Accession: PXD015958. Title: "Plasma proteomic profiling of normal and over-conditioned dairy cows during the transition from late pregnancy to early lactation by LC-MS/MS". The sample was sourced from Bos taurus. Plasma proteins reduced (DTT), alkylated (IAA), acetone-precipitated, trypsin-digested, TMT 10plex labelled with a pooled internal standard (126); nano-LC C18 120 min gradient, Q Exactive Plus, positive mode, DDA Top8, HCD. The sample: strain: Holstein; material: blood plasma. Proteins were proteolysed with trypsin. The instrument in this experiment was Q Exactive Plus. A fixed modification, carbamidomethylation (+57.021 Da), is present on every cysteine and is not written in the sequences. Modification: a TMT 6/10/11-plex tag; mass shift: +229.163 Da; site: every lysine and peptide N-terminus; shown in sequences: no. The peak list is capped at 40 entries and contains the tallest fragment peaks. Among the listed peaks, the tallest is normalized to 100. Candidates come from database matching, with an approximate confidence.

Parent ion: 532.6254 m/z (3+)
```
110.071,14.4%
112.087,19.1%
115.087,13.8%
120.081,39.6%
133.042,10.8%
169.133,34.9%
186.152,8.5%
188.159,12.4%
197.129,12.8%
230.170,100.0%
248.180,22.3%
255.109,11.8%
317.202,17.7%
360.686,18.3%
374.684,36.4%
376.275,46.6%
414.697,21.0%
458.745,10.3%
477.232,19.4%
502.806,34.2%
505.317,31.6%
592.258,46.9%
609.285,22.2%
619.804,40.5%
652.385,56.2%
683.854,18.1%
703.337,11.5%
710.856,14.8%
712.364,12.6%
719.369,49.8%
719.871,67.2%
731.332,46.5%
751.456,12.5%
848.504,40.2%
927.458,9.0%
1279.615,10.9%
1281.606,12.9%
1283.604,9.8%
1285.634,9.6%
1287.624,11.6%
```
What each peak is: 376.28 -> y1 +K, 505.32 -> y2 +E, 652.39 -> y3 +F, 751.46 -> y4 +V, 848.50 -> y5 +P, 502.81 -> y6 2+ +R, 317.20 -> b1 +S, 477.23 -> b2 +C, 592.26 -> b3 +D, 374.68 -> b4 2+ +R, 731.33 -> b4-NH3, 414.70 -> b5-NH3 2+, 927.46 -> b6-NH3, 169.13 -> int. PV-CO, 197.13 -> int. PV, 112.09 -> R-NH3 immonium, 120.08 -> F immonium, 133.04 -> C(cam) immonium, 230.17 -> intact tag
Peptide call: SCDRPVFEK
Match probability: 0.99
Modifications: only the fixed ones | Elemental formula: C64[13C]8H116N16[15N]2O20S | Mass error: +0.0 ppm | Backbone bonds with an ion: 8 of 8 | Neutral mass: 1594.854 Da | Residues the ladder does not order: none